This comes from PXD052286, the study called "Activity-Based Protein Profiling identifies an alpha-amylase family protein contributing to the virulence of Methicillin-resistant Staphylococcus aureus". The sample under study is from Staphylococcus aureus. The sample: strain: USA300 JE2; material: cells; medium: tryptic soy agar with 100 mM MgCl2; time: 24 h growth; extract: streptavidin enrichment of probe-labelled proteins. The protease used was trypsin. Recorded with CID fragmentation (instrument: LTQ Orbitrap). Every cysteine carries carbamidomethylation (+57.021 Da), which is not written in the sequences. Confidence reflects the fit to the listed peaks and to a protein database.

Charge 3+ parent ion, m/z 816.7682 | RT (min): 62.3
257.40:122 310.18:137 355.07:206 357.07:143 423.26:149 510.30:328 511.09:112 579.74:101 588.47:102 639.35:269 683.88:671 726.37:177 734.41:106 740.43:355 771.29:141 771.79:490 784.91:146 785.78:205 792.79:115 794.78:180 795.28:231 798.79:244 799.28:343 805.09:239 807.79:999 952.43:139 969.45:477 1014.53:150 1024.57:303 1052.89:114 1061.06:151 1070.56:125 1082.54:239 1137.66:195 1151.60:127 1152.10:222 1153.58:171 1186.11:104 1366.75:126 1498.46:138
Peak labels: 310.18 y2 | 423.26 y3 | 510.30 y4 | 726.37 y6 | 952.43 y8-NH3 | 969.45 y8 | 1024.57 b9 | 1082.54 y9 | 1137.66 b10 | 1153.58 y10 | 1366.75 b13
Rank 1: LQNIEIEAILSAALNESESLYK
Confidence: 0.65
Runners-up: LQNIEIEAILSAALNESESYIK (0.25)
Another sequence also explains some of the peaks.
Measured neutral mass: 2447.283 Da